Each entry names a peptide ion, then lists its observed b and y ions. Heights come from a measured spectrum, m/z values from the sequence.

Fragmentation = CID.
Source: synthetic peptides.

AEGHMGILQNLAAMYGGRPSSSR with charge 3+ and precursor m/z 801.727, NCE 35
258.108	1	b3
262.151	1	y2
267.138	1	y5²⁺
292.118	1	b6²⁺
345.188	1	y6²⁺
349.183	1	y3
373.699	1	y7²⁺
395.167	5	b4
402.210	1	y8²⁺
405.202	1	b8²⁺
436.215	1	y4
469.232	1	b9²⁺
483.741	1	y9²⁺
526.208	11	b5
526.253	11	b10²⁺
533.268	2	y5
549.261	2	y10²⁺
583.229	3	b6
584.780	3	y11²⁺
618.314	1	b12²⁺
620.299	4	y12²⁺
676.841	3	y13²⁺
689.369	1	y6
696.313	9	b7
719.352	1	b14²⁺
733.862	10	y14²⁺
746.390	1	y7
809.397	1	b8
854.433	48	y16²⁺
910.975	14	y17²⁺
935.956	2	b18²⁺
937.456	3	b9
939.486	100	y18²⁺
966.475	1	y9
984.483	1	b19²⁺
1051.499	1	b10
1071.515	1	b21²⁺
1073.536	2	y20²⁺
1097.516	1	y10
1115.031	1	b22²⁺
1164.583	1	b11
1166.568	1	y22²⁺
1235.620	1	b12
1239.590	1	y12
1306.657	1	b13
1352.674	1	y13
1437.698	1	b14
1594.775	1	y15
1600.761	1	b15
1657.782	1	b16
1870.905	1	b18

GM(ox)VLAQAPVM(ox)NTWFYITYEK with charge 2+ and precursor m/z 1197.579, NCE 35
417.217	2	b4
439.219	3	y3
488.254	5	b5
540.266	10	y4
616.312	7	b6
653.350	7	y5
687.349	19	b7
756.347	1	y11²⁺
784.402	1	b8
816.414	11	y6
854.408	10	y13²⁺
883.471	3	b9
889.927	5	y14²⁺
953.956	5	y15²⁺
963.482	11	y7
989.474	6	y16²⁺
1030.506	4	b10
1046.016	4	y17²⁺
1144.549	3	b11
1149.562	8	y8
1169.068	1	y19²⁺
1245.597	2	b12
1250.609	5	y9
1364.652	9	y10
1431.676	5	b13
1511.688	6	y11
1578.744	6	b14
1610.756	1	y12
1707.809	100	y13
1741.808	3	b15
1778.846	34	y14
1854.892	5	b16
1906.904	8	y15
1955.939	2	b17
1977.942	6	y16

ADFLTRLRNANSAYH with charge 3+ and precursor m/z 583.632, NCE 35
187.071	1	b2
239.108	1	y4²⁺
319.140	3	y2
334.140	1	b3
352.690	1	b6²⁺
388.670	1	y7²⁺
390.177	1	y3
409.232	1	b7²⁺
447.224	1	b4
477.209	1	y4
487.283	3	b8²⁺
544.304	2	b9²⁺
548.271	1	b5
591.252	1	y5
601.313	1	y10²⁺
636.844	2	b11²⁺
651.837	1	y11²⁺
662.289	1	y6
680.360	6	b12²⁺
704.373	17	b6
708.379	3	y12²⁺
715.879	21	b13²⁺
776.332	2	y7
797.410	100	b14²⁺
817.457	1	b7
839.426	1	y14²⁺
932.433	1	y8
973.558	1	b8
1045.517	1	y9
1087.601	1	b9
1158.638	1	b10
1272.681	1	b11
1359.713	1	b12
1415.750	1	y12
1430.750	1	b13

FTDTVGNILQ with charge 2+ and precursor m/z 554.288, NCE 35
249.123	3	b2
260.160	35	y2
364.150	9	b3
373.245	22	y3
465.198	21	b4
487.287	14	y4
544.309	100	y5
564.266	35	b5
621.288	9	b6
643.377	22	y6
735.331	16	b7
744.425	4	y7
848.415	31	b8
859.452	3	y8
960.500	13	y9
961.499	68	b9

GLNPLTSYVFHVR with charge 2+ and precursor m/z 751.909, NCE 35
274.187	3	y2
285.156	2	b3
382.208	2	b4
411.246	12	y3
454.243	1	y7²⁺
495.293	4	b5
504.767	5	y8²⁺
558.315	29	y4
561.309	4	y9²⁺
596.340	6	b6
609.835	100	y10²⁺
615.319	1	b11²⁺
657.383	19	y5
664.854	1	b12²⁺
666.857	54	y11²⁺
683.372	4	b7
723.399	8	y12²⁺
820.446	18	y6
846.436	3	b8
907.478	34	y7
945.504	7	b9
1008.526	38	y8
1092.572	3	b10
1121.610	6	y9
1218.663	29	y10
1229.631	6	b11
1328.700	7	b12
1332.706	2	y11

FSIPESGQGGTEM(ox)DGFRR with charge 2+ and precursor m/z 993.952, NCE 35
331.220	1	y2
348.192	1	b3
445.245	1	b4
478.288	2	y3
535.310	100	y4
571.256	1	y10²⁺
574.287	2	b5
635.286	3	y11²⁺
650.337	2	y5
661.319	4	b6
663.796	6	y12²⁺
707.312	18	y13²⁺
718.341	2	b7
820.360	21	y15²⁺
846.399	13	b8
876.902	3	y16²⁺
903.421	3	b9
906.896	1	b17²⁺
920.418	4	y17²⁺
926.415	4	y7
960.442	6	b10
1027.463	2	y8
1061.490	3	b11
1084.484	2	y9
1141.505	2	y10
1190.532	11	b12
1269.564	2	y11
1326.586	1	y12
1337.568	1	b13
1413.618	1	y13
1452.595	37	b14
1509.616	1	b15
1542.660	1	y14
1639.713	1	y15
1656.685	1	b16
1812.786	4	b17

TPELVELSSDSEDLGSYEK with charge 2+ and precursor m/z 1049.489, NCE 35
328.150	3	b3
439.219	7	y3
441.234	7	b4
514.233	1	y9²⁺
526.251	6	y4
540.303	11	b5
571.746	1	y10²⁺
583.272	20	y5
615.262	1	y11²⁺
669.345	19	b6
696.356	17	y6
715.320	1	y13²⁺
782.429	23	b7
811.383	14	y7
829.376	1	y15²⁺
869.461	9	b8
885.918	1	y16²⁺
940.426	8	y8
950.439	1	y17²⁺
956.494	2	b9
998.965	4	y18²⁺
1027.458	27	y9
1071.520	9	b10
1142.485	25	y10
1158.552	4	b11
1229.517	60	y11
1287.595	5	b12
1316.549	100	y12
1402.622	12	b13
1429.633	42	y13
1515.706	15	b14
1558.676	51	y14
1572.728	4	b15
1657.744	20	y15
1659.760	4	b16
1770.828	6	y16
1822.823	3	b17
1899.871	2	y17
1951.865	4	b18
1996.923	1	y18

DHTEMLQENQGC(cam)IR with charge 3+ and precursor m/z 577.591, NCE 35
175.119	7	y1
224.620	1	y3²⁺
242.095	2	b4²⁺
253.093	5	b2
253.131	5	y4²⁺
288.203	12	y2
307.616	4	b5²⁺
317.160	5	y5²⁺
354.141	6	b3
364.158	10	b6²⁺
374.182	20	y6²⁺
428.187	32	b7²⁺
438.703	20	y7²⁺
448.234	41	y3
483.183	7	b4
492.708	21	b8²⁺
505.255	75	y4
549.730	63	b9²⁺
559.275	96	y9²⁺
613.759	100	b10²⁺
633.314	20	y5
642.270	13	b11²⁺
689.316	4	y11²⁺
722.285	15	b12²⁺
727.308	31	b6
739.840	1	y12²⁺
747.357	19	y6
778.827	18	b13²⁺
808.369	3	y13²⁺
855.367	28	b7
876.399	19	y7
984.409	13	b8
1004.458	1	y8
1098.452	1	b9
1226.511	1	b10

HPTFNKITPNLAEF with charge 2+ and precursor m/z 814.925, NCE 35
235.119	24	b2
295.129	4	y2
336.167	2	b3
366.166	2	y3
419.732	1	b7²⁺
470.256	4	b8²⁺
479.250	4	y4
483.235	15	b4
575.804	3	b10²⁺
593.293	1	y5
597.278	8	b5
632.346	34	b11²⁺
647.346	1	y11²⁺
667.864	60	b12²⁺
690.346	49	y6
725.373	26	b6
732.386	100	b13²⁺
746.396	60	y13²⁺
791.393	30	y7
838.457	9	b7
904.477	8	y8
939.505	26	b8
1032.572	9	y9
1036.557	5	b9
1146.615	4	y10
1150.600	2	b10
1263.684	2	b11
1293.684	12	y11
1334.722	19	b12
1394.731	62	y12
1463.764	2	b13
1491.784	3	y13

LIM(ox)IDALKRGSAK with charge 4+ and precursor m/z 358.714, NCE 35
147.113	1	y1
153.095	1	y3²⁺
216.138	1	y6³⁺
218.150	1	y2
227.175	6	b2
253.833	1	y7³⁺
259.656	1	y5²⁺
277.512	13	y8³⁺
305.182	1	y3
315.854	1	y9³⁺
323.703	1	y6²⁺
353.549	1	y10³⁺
362.203	1	y4
374.211	2	b3
380.245	2	y7²⁺
402.561	100	y11³⁺
405.569	1	b11³⁺
415.764	3	y8²⁺
440.255	40	y12³⁺
473.277	8	y9²⁺
487.295	1	b4
518.305	1	y5
529.819	7	y10²⁺
535.823	1	b9²⁺
564.334	1	b10²⁺
602.322	1	b5
603.337	2	y11²⁺
643.368	1	b12²⁺
646.399	1	y6
659.879	1	y12²⁺
673.359	1	b6

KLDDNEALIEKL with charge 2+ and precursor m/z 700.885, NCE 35
242.186	5	b2
260.197	14	y2
357.213	14	b3
358.167	7	b6²⁺
389.239	28	y3
393.685	3	b7²⁺
408.247	1	y7²⁺
450.227	3	b8²⁺
465.269	2	y8²⁺
472.240	23	b4
502.324	18	y4
522.782	3	y9²⁺
571.290	61	b10²⁺
580.296	1	y10²⁺
586.283	11	b5
615.408	9	y5
635.338	100	b11²⁺
636.838	23	y11²⁺
686.445	13	y6
715.326	6	b6
786.363	11	b7
815.487	2	y7
899.447	36	b8
929.530	23	y8
1012.531	77	b9
1044.557	11	y9
1141.573	67	b10
1159.584	16	y10
1269.668	3	b11
1272.668	28	y11

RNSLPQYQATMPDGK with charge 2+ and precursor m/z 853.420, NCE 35
271.151	1	b2
319.161	2	y3
358.183	7	b3
360.173	1	y7²⁺
416.214	41	y4
424.203	1	y8²⁺
430.225	2	b7²⁺
471.267	16	b4
494.254	1	b8²⁺
505.734	1	y9²⁺
529.773	5	b9²⁺
547.254	10	y5
568.320	1	b5
580.296	3	b10²⁺
618.290	1	y11²⁺
648.302	10	y6
694.343	1	b12²⁺
696.379	11	b6
718.348	3	y13²⁺
719.339	12	y7
751.856	2	b13²⁺
775.369	2	y14²⁺
780.367	2	b14²⁺
847.398	1	y8
859.442	9	b7
987.501	23	b8
1010.461	7	y9
1058.538	19	b9
1138.520	1	y10
1159.585	19	b10
1235.573	29	y11
1290.626	100	b11
1348.657	18	y12
1387.679	1	b12
1435.689	1	y13
1502.706	29	b13
1549.732	1	y14
1559.727	3	b14

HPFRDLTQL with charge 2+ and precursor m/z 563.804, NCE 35
235.119	29	b2
260.160	3	y2
269.648	1	b4²⁺
327.161	1	b5²⁺
361.208	3	y3
382.187	1	b3
434.227	2	b7²⁺
474.292	3	y4
495.274	100	y8²⁺
498.257	44	b8²⁺
538.288	1	b4
589.319	1	y5
653.315	5	b5
745.420	4	y6
766.399	3	b6
867.447	4	b7
892.489	37	y7
989.541	45	y8
995.506	1	b8